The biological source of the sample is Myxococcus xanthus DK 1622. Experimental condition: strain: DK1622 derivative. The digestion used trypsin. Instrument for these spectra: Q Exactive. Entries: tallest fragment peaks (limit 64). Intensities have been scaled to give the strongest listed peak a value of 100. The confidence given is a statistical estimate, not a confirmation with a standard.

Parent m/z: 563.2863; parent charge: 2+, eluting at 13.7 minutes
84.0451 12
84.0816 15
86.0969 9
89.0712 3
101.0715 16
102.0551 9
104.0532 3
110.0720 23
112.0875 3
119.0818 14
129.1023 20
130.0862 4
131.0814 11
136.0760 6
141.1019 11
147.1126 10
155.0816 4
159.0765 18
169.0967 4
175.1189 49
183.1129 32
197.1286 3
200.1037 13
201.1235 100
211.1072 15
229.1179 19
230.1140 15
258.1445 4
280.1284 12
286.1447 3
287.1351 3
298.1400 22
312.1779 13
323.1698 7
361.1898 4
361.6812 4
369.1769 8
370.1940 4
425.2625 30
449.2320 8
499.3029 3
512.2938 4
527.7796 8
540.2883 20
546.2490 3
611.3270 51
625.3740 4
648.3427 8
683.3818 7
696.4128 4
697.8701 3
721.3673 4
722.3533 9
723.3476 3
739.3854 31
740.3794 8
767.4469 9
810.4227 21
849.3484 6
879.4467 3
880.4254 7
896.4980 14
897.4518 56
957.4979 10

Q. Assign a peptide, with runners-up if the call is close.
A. EVSAQADLHR
P(correct): 99%

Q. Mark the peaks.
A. 201.1235 is a2, 897.4518 is y8, 611.3270 is y5, 175.1189 is y1, 739.3854 is y6, 425.2625 is y3, 110.0720 is imm H, 298.1400 is b3-H2O, 810.4227 is y7, 540.2883 is y4, 229.1179 is b2, 159.0765 is internal SA, 101.0715 is imm Q, 211.1072 is b2-H2O, 312.1779 is y2, 200.1037 is internal AQ, 84.0451 is imm E-H2O, 131.0814 is internal SA-CO, 722.3533 is y6-NH3, 86.0969 is imm L/I, 102.0551 is a1, 369.1769 is b4-H2O, 449.2320 is y8(2+), 880.4254 is y8-NH3, 258.1445 is internal VSA, 361.6812 is y6-NH3(2+), 361.1898 is y6-H2O(2+), 721.3673 is y6-H2O, 370.1940 is y6(2+), 879.4467 is y8-H2O, 287.1351 is internal SAQ, 112.0875 is imm R-NH3

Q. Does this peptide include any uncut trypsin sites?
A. Zero missed sites.